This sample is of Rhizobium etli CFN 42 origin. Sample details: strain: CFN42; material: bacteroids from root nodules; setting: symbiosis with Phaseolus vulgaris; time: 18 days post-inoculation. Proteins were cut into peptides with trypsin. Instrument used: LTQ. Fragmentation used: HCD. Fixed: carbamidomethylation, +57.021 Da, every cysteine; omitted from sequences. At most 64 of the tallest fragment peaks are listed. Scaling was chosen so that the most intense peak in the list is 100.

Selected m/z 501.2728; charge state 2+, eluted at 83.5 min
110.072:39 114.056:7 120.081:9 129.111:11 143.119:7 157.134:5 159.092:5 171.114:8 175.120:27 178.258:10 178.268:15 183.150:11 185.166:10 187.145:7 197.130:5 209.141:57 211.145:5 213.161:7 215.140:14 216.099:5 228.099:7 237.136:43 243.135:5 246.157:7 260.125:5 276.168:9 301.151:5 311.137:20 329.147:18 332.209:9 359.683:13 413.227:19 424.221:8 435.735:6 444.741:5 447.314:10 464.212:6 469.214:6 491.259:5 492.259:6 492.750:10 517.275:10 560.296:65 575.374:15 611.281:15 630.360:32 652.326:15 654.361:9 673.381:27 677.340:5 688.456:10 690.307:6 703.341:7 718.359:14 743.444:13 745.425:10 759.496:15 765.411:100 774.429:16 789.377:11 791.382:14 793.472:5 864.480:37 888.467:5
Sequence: HVLCFLGR (confidence 98%)
Mods: only the fixed ones
Mass error: +3.4 ppm
Backbone bonds with an ion: 4 of 7
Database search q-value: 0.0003
Protein's organism: Rhizobium etli
Explained peaks: 175.120 [y1], 652.326 [y5], 765.411 [y6], 864.480 [y7], 237.136 [b2], 332.209 [b3-H2O], 209.141 [a2], 110.072 [Imm-H], 120.081 [Imm-F]